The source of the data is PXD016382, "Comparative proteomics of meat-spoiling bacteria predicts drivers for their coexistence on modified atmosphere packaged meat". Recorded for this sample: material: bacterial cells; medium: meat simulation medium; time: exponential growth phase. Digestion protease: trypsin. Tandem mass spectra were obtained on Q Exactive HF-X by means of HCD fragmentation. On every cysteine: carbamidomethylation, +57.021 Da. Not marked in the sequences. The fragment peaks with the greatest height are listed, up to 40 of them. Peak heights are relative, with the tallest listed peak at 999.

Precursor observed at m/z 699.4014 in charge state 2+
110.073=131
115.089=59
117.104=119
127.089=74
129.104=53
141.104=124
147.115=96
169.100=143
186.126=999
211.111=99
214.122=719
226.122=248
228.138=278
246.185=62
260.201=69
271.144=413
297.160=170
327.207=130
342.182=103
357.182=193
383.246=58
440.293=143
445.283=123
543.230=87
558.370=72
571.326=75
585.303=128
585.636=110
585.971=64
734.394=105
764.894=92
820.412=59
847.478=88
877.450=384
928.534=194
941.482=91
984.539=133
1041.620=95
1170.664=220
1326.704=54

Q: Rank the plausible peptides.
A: VQEINQQLGQLK
Probability: 99%
Not ruled out: n/a

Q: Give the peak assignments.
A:
y(1)-H2O 129.10
y(1) 147.12
b(2)-NH3 211.11
b(2) 228.14
y(2) 260.20
b(3) 357.18
y(4) 445.28
y(5) 558.37
y(8) 928.53
y(9) 1041.62
y(10) 1170.66

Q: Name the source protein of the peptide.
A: ABC-F family ATP-binding cassette domain-containing protein (MX635_07850, A0AAW8RDK3, Carnobacterium divergens), residues 619 to 630 (not unique: other genes encoding it, 1).

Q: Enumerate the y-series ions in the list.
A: y1, y2, y4, y5, y8, y9 and y10.

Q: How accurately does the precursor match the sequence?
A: Error in ppm: +14.9 (calculated m/z 699.3910).

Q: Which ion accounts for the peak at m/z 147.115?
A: m/z 147.115 represents y(1), namely the last residue (K), charge 1+.